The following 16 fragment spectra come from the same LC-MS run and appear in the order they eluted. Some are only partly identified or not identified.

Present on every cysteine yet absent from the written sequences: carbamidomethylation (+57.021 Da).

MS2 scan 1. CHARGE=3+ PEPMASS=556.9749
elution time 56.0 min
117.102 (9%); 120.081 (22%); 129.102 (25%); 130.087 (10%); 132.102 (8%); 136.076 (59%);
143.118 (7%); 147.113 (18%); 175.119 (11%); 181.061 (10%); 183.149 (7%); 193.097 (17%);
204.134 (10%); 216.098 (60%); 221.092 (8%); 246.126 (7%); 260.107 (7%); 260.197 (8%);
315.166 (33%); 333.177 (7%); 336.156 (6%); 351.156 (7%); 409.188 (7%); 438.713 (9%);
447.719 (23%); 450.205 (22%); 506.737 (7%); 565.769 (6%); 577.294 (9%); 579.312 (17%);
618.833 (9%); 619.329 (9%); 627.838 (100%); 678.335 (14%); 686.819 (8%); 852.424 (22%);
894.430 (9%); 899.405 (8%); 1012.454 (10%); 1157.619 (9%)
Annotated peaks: 147.113 = y1, 204.134 = y2, 333.177 = y3, 1157.619 = y11, 579.312 = y11++, 627.838 = y12++, 216.098 = b2, 315.166 = b3, 129.102 = y1-H2O, 130.087 = y1-NH3, 618.833 = y12-H2O++, 619.329 = y12-NH3++
Leading candidate: SQVVPPIVNASKDEGK with an M+1 precursor
Confidence: 90%

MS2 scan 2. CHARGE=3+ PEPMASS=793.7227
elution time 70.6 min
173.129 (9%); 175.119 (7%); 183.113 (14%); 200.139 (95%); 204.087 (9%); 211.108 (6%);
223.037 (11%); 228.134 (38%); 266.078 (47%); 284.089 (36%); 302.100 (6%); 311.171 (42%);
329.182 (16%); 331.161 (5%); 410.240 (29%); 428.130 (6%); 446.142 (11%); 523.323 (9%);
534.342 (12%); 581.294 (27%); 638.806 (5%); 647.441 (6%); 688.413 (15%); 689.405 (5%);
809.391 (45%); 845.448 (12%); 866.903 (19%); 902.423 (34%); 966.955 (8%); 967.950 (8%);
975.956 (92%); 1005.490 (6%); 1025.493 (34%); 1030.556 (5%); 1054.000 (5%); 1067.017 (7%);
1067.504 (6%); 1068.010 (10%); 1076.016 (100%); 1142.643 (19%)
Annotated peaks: 175.119 = y1, 845.448 = y9, 581.294 = y11++, 638.806 = y12++, 809.391 = y15++, 866.903 = y16++, 902.423 = y17++, 975.956 = y18++, 1025.493 = y19++, 1076.016 = y20++, 228.134 = b2, 329.182 = b3, 966.955 = b18++, 1067.504 = y20-NH3++, 211.108 = b2-NH3, 311.171 = b3-H2O, 410.240 = b4-H2O, 200.139 = a2, 1068.010 = y20-NH3++ M+1
Leading candidate: NITVFADNQVDRCPTGSGVTAR with an M+1 precursor
Confidence: 99%

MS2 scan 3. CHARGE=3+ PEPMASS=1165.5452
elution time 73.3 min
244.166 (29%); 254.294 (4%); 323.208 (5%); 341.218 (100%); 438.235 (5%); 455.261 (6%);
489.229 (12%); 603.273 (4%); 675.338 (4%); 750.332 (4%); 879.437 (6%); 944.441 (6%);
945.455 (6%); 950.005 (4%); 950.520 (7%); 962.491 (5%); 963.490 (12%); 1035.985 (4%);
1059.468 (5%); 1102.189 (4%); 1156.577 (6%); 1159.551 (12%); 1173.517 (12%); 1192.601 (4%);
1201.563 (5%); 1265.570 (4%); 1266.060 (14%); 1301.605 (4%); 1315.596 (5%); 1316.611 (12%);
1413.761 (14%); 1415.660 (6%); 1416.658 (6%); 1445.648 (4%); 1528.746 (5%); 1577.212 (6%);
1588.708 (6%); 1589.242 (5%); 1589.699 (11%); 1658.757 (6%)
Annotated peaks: 244.166 = y2, 341.218 = y3, 455.261 = y4, 944.441 = y8, 1059.468 = y9, 1173.517 = y10, 1301.605 = y11, 1415.660 = y12, 1528.746 = y13, 1035.985 = y18++, 1201.563 = y21++, 1266.060 = y22++, 1315.596 = y23++, 1445.648 = y25++, 1588.708 = y28++, 489.229 = b5, 603.273 = b6, 750.332 = b7, 962.491 = b9, 1192.601 = b11, 323.208 = y3-H2O, 438.235 = y4-NH3, 945.455 = b9-NH3, 1589.699 = b15-H2O, 1316.611 = b24-H2O++, 963.490 = b9 M+1, 1416.658 = y12 M+1
Leading candidate: STKGDNFLVETN(deam)DGQEVEINKNDTEQMNPPK with an M+2 precursor
Confidence: 80%

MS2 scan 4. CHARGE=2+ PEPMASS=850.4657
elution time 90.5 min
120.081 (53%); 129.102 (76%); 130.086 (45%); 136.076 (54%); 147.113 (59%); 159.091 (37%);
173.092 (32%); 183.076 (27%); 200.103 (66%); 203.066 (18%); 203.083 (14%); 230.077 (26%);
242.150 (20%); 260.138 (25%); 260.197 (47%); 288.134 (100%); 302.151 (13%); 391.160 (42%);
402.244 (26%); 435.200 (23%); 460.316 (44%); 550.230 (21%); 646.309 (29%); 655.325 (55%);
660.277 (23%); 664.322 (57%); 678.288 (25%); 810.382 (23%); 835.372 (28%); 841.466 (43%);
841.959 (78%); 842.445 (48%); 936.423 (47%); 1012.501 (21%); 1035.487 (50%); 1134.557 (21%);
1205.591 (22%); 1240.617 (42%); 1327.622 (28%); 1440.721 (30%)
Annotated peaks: 147.113 = y1, 260.197 = y2, 460.316 = y4, 242.150 = b2, 1012.501 = b9, 1240.617 = b11, 664.322 = b12++, 1440.721 = b13, 129.102 = y1-H2O, 130.086 = y1-NH3, 655.325 = b12-H2O++, 841.466 = prec-H2O++, 841.959 = prec-NH3++
Leading candidate: QLAIRGDEELDSLIK
Confidence: 90%

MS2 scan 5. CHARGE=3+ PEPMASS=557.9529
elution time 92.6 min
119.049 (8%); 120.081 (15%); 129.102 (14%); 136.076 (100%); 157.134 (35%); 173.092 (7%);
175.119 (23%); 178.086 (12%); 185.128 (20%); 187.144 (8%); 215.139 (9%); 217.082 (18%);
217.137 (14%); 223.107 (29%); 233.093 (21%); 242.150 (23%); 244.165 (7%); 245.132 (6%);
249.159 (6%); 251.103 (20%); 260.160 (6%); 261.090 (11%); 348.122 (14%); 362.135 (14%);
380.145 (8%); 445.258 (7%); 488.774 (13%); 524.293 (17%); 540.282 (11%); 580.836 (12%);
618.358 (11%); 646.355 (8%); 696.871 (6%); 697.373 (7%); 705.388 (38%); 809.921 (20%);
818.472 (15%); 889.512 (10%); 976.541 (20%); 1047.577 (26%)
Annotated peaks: 175.119 = y1, 618.358 = y5, 705.388 = y6, 818.472 = y7, 889.512 = y8, 445.258 = y8++, 646.355 = y12++, 251.103 = b2, 380.145 = b3, 233.093 = b2-H2O, 362.135 = b3-H2O, 223.107 = a2, 157.134 = int. IA-CO, 185.128 = int. IA, 217.082 = int. SE, 136.076 = imm. Y
Leading candidate: YSEM(ox)IAAAISSLKDR with an M+1 precursor
Confidence: 99%

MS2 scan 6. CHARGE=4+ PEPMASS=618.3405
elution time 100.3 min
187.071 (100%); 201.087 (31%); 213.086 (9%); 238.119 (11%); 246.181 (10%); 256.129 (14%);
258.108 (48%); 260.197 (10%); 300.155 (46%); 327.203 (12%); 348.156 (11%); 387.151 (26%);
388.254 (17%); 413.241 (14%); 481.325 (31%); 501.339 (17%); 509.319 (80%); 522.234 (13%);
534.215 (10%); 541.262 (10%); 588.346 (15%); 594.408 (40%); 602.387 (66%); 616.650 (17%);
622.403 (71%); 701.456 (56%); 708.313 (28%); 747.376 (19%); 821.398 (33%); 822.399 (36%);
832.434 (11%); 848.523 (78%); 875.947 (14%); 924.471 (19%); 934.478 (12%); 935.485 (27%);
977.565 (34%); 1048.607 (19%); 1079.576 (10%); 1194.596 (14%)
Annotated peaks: 246.181 = y2, 602.387 = y5, 1079.576 = y9, 1194.596 = y10, 747.376 = y13++, 832.434 = y15++, 875.947 = y16++, 924.471 = y17++, 616.650 = y17+++, 509.319 = b5, 622.403 = b6, 934.478 = b18++, 481.325 = a5, 594.408 = a6, 238.119 = int. PSA-H2O, 256.129 = int. PSA, 300.155 = int. ADL, 541.262 = int. PSAVAD
Leading candidate: GRVPVIPSAVADLDESNFDKIVK with an M+1 precursor
Confidence: 90%

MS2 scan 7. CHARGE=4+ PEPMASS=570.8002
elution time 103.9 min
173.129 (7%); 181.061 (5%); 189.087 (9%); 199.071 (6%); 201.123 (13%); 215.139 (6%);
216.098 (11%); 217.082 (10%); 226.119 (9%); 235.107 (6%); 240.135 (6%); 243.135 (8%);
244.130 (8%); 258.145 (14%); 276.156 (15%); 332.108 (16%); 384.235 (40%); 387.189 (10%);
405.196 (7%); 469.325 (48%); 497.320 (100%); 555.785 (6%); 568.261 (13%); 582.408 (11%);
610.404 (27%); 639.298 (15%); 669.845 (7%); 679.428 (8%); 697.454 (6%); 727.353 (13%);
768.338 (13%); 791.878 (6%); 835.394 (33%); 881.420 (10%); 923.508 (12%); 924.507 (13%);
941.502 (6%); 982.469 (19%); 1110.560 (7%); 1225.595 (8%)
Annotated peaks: 276.156 = y2, 405.196 = y3, 568.261 = y4, 639.298 = y5, 768.338 = y6, 881.420 = y7, 982.469 = y8, 1110.560 = y9, 555.785 = y9++, 1225.595 = y10, 669.845 = y11++, 727.353 = y12++, 791.878 = y13++, 835.394 = y14++, 384.235 = b3, 497.320 = b4, 610.404 = b5, 941.502 = b8, 258.145 = y2-H2O, 387.189 = y3-H2O, 679.428 = b6-H2O, 469.325 = a4, 582.408 = a5, 173.129 = int. LS-CO, 189.087 = int. SE-CO, 199.071 = int. SE-H2O, 201.123 = int. LS, 215.139 = int. TL, 217.082 = int. SE, 235.107 = int. AY, 243.135 = int. LE, 244.130 = int. DK, 332.108 = int. SED
Leading candidate: RINLLSEDLDKTLEAYEEK with an M+1 precursor
Confidence: 99%

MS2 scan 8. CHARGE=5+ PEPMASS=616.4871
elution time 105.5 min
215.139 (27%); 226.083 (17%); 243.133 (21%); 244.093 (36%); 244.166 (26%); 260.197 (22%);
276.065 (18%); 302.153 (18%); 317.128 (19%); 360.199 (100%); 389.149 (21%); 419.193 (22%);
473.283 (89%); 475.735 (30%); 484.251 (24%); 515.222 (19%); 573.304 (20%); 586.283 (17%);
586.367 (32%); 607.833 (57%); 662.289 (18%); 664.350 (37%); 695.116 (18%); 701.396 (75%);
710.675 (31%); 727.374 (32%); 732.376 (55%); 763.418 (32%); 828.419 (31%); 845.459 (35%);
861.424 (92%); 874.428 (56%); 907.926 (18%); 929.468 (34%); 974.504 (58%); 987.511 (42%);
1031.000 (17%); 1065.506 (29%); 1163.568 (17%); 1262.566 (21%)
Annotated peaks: 484.251 = y4, 727.374 = y7, 828.419 = y8, 929.468 = y9, 1163.568 = y11, 907.926 = y16++, 1065.506 = y19++, 710.675 = y19+++
Leading candidate: GFASNENEVAMLDHYVHSFTTGSVEAHK with an M+1 precursor
Confidence: 80%

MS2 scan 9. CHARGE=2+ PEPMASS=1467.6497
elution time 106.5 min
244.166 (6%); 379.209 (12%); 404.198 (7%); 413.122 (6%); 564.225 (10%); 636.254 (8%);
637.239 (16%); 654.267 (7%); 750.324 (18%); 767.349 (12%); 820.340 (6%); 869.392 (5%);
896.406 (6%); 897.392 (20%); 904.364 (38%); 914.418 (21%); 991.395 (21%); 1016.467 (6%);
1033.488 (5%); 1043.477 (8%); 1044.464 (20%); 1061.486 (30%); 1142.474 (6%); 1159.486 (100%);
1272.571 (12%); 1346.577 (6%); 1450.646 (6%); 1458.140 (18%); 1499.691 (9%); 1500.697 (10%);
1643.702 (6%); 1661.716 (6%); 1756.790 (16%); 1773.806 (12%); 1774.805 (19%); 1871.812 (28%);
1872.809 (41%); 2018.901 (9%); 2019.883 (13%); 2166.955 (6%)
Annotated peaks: 244.166 = y2, 404.198 = y3, 564.225 = y4, 904.364 = y7, 991.395 = y8, 1159.486 = y10, 1272.571 = y11, 1500.697 = y13, 1872.809 = y16, 2019.883 = y17, 2166.955 = y18, 1346.577 = y22++, 379.209 = b3, 654.267 = b5, 767.349 = b6, 914.418 = b7, 1061.486 = b8, 1661.716 = b13, 1774.805 = b14, 1871.812 = b15, 1142.474 = y10-NH3, 636.254 = b5-H2O, 637.239 = b5-NH3, 750.324 = b6-NH3, 896.406 = b7-H2O, 897.392 = b7-NH3, 1043.477 = b8-H2O, 1044.464 = b8-NH3, 1643.702 = b13-H2O, 1756.790 = b14-H2O, 1033.488 = a8, 1458.140 = prec-H2O++, 413.122 = int. HCD
Leading candidate: QIHCDLFFPCDN(deam)LLPASPNECCPK with an M+1 precursor
Confidence: 65%
Also possible: QIHCDLFFPCDNLLPASPNECCPK with an M+2 precursor (confidence 25%)

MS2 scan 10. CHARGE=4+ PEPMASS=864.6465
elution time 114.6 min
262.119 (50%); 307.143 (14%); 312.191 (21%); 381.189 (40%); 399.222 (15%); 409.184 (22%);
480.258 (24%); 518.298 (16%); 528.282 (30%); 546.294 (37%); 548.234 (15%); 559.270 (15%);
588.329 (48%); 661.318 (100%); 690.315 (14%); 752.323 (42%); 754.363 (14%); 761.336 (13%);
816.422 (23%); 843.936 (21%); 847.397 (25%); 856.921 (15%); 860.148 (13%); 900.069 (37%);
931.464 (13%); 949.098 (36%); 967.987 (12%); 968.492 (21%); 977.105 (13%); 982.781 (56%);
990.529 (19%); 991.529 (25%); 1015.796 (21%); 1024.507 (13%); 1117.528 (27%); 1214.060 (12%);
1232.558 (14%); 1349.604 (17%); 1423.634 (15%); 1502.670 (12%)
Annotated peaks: 588.329 = y5, 931.464 = y8, 1117.528 = y10, 559.270 = y10++, 1232.558 = y11, 690.315 = y12++, 754.363 = y13++, 967.987 = y17++, 1349.604 = y24++, 900.069 = y24+++, 949.098 = y25+++, 982.781 = y26+++, 1015.796 = y27+++, 262.119 = b3, 409.184 = b4, 381.189 = a4, 968.492 = y17++ M+1
Leading candidate: GFGFVTFGSEDEMDKAIDKFDGEDLDGRPMK with an M+2 precursor
Confidence: 90%

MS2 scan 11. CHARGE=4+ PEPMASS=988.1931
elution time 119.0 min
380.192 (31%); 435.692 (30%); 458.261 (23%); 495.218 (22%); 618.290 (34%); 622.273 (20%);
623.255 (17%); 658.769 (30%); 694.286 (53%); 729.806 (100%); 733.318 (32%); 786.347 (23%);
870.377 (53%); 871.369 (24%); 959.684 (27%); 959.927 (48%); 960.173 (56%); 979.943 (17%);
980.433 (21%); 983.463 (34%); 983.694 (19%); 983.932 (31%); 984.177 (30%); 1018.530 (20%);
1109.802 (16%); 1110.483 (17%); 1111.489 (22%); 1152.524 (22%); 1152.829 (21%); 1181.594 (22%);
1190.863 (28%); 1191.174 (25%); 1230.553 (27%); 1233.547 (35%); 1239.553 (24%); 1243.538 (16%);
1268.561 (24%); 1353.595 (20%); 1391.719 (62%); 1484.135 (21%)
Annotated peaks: 458.261 = y4, 618.290 = y5, 733.318 = y6, 870.377 = y7, 435.692 = y7++, 983.463 = y8, 1243.538 = y10, 622.273 = y10++, 1233.547 = y31+++, 380.192 = b3, 495.218 = b4, 1239.553 = b21++, 1353.595 = b23++, 1230.553 = b21-H2O++, 983.694 = prec-NH3++++
Leading candidate: IHEDKLCDMLTSVGDRFSEDEIDEMLHDCPVDK with an M+1 precursor
Confidence: 90%

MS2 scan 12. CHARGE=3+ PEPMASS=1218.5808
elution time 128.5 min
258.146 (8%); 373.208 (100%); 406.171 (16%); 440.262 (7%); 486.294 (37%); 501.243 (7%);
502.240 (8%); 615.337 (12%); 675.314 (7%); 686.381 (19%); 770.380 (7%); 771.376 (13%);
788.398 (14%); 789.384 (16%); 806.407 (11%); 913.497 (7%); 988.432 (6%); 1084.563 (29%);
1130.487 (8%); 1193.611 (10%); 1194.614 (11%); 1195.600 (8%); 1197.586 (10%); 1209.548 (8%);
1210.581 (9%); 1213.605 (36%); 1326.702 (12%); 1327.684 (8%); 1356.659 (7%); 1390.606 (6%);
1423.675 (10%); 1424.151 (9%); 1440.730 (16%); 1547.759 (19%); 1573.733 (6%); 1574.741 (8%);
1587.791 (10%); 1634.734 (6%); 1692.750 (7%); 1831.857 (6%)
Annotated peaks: 373.208 = y3, 486.294 = y4, 615.337 = y5, 686.381 = y6, 913.497 = y8, 1084.563 = y10, 1213.605 = y11, 1326.702 = y12, 1440.730 = y13, 1587.791 = y14, 1831.857 = y16, 1423.675 = y26++, 406.171 = b3, 806.407 = b7, 258.146 = y2-H2O, 1195.600 = y11-H2O, 501.243 = b4-H2O, 675.314 = b6-H2O, 788.398 = b7-H2O, 789.384 = b7-NH3
Leading candidate: YNQLSSLPDSLANCSGIDEFNIEGNNIAELPEK with an M+2 precursor
Confidence: 85%
Also possible: YNQLSSLPDSLAN(deam)CSGIDEFNIEGNNIAELPEK with an M+1 precursor (confidence 5%)

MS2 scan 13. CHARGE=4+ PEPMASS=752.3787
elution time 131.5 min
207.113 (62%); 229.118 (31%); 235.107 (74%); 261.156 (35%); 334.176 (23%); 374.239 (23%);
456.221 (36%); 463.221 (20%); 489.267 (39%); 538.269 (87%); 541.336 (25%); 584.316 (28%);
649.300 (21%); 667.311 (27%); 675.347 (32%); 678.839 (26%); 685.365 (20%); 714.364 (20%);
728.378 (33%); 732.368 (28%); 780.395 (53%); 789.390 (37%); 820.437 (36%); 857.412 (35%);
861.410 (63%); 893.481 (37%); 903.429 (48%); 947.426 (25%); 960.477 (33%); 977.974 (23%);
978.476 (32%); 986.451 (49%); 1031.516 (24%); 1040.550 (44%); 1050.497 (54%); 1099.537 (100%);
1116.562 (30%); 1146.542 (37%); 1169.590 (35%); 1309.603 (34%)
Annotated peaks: 261.156 = y2, 374.239 = y3, 489.267 = y4, 675.347 = y5, 789.390 = y6, 903.429 = y7, 1050.497 = y8, 584.316 = b5, 685.365 = b6, 857.412 = b8, 986.451 = b9, 1099.537 = b10, 678.839 = b12++, 728.378 = b13++, 820.437 = b15++, 334.176 = b6-H2O++, 229.118 = int. EV
Leading candidate: RGEQLTGDEIKEVLAWEFNNWDLNK with an M+2 precursor
Confidence: 99%

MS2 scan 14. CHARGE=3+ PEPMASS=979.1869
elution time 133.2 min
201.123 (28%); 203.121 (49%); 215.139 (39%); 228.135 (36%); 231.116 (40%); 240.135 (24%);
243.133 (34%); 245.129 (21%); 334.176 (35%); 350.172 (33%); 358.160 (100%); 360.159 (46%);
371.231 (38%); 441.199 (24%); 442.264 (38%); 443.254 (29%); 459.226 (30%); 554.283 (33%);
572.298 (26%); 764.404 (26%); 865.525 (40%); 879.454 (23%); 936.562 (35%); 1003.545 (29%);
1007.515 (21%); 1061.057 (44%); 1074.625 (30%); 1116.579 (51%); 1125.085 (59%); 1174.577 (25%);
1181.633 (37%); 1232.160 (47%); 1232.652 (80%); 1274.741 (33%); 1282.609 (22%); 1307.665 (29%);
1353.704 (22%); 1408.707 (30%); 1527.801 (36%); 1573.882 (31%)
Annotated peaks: 1074.625 = y9, 1274.741 = y11, 1573.882 = y14, 1003.545 = y18++, 1061.057 = y19++, 1125.085 = y20++, 1181.633 = y21++, 1232.160 = y22++, 243.133 = b2, 358.160 = b3, 572.298 = b5, 1116.579 = y20-NH3++, 554.283 = b5-H2O, 215.139 = a2, 201.123 = int. IS, 443.254 = int. DITI, 1232.652 = y22++ M+1
Leading candidate: LEDITIQDFGEVGEISITKDDTILLR with an M+2 precursor
Confidence: 90%

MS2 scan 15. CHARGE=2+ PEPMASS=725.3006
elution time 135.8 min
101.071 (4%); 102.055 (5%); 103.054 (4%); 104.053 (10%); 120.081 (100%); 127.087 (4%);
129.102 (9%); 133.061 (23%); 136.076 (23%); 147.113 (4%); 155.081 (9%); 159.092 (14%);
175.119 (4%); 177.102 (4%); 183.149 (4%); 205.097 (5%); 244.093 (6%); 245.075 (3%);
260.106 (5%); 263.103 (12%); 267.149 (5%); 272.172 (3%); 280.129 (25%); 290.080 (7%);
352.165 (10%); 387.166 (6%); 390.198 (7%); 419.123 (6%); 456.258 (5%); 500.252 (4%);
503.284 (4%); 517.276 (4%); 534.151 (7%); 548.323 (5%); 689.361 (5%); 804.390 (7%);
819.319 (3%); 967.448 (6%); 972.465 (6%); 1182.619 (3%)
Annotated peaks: 133.061 = y1, 280.129 = y2, 260.106 = b2, 819.319 = b7, 263.103 = y2-NH3, 177.102 = int. FG-CO, 205.097 = int. FG, 245.075 = int. ED, 290.080 = int. CE, 352.165 = int. FGF, 419.123 = int. CEE, 534.151 = int. CEED, 102.055 = imm. E, 120.081 = imm. F
Leading candidate: VCEEDSVFGFFN
Confidence: 75%

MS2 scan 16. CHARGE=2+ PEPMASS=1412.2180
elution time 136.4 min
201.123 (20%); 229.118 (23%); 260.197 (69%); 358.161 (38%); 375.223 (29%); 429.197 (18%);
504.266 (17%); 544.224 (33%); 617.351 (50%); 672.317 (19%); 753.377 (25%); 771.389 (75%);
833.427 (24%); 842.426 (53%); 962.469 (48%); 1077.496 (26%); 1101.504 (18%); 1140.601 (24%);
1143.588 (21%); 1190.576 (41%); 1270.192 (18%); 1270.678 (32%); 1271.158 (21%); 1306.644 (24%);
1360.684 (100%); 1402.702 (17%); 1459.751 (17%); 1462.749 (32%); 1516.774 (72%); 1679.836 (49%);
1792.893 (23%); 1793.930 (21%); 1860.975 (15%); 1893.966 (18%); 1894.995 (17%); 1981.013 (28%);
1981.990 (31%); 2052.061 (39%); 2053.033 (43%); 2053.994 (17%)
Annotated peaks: 260.197 = y2, 375.223 = y3, 504.266 = y4, 617.351 = y5, 833.427 = y7, 962.469 = y8, 1077.496 = y9, 1190.576 = y10, 1360.684 = y12, 1459.751 = y13, 1516.774 = y14, 1679.836 = y15, 1893.966 = y17, 1981.013 = y18, 229.118 = b2, 358.161 = b3, 429.197 = b4, 544.224 = b5, 672.317 = b6, 771.389 = b7, 842.426 = b8, 1143.588 = b11, 1306.644 = b12, 1462.749 = b14, 753.377 = b7-H2O, 201.123 = a2, 1402.702 = prec-H2O++
Leading candidate: DLEADKVASTLYGVGILDETDLEDIK with an M+1 precursor
Confidence: 99%

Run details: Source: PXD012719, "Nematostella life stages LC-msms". The sample was taken from Nematostella vectensis. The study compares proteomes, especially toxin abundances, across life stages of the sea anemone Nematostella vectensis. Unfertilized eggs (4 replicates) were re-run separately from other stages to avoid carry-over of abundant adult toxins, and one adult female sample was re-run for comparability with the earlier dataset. The protease used was trypsin. The peptide ions were fragmented by HCD; the mass spectrometer was Q Exactive.